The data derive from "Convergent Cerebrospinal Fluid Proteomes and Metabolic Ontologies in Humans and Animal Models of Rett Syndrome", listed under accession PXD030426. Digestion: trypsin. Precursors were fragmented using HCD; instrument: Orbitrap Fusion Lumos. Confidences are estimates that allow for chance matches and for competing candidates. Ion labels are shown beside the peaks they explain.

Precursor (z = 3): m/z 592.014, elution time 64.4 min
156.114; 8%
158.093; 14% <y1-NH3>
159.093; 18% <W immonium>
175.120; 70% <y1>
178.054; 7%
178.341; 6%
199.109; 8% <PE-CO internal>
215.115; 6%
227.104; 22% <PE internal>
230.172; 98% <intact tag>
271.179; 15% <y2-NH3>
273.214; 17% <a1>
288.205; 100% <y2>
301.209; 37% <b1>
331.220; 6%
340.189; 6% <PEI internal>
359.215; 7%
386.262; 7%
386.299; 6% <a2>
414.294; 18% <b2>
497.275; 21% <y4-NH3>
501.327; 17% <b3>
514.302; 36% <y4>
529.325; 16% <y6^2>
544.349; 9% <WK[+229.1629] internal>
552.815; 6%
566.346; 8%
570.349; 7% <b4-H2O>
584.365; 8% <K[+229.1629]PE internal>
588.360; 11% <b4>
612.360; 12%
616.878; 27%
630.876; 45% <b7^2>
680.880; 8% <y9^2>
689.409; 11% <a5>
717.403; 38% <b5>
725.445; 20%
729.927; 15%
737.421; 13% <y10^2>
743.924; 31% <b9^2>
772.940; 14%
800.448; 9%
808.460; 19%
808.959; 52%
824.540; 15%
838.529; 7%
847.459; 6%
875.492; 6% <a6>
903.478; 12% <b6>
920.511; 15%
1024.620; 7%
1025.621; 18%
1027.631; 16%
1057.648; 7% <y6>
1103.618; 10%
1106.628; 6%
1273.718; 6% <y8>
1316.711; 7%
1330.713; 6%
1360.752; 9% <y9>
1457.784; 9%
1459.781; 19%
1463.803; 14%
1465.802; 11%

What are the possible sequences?
[+229.1629]-ALSSEWK[+229.1629]PEIR
ID confidence: secure, 99%
Alternatives: none
Likely interfering peptide: [+229.1629]-EGPVLILGR, 2+, precursor 591.87. Ions: b4 (612.360), b5 (725.445), y8 (824.540), b6 (838.529)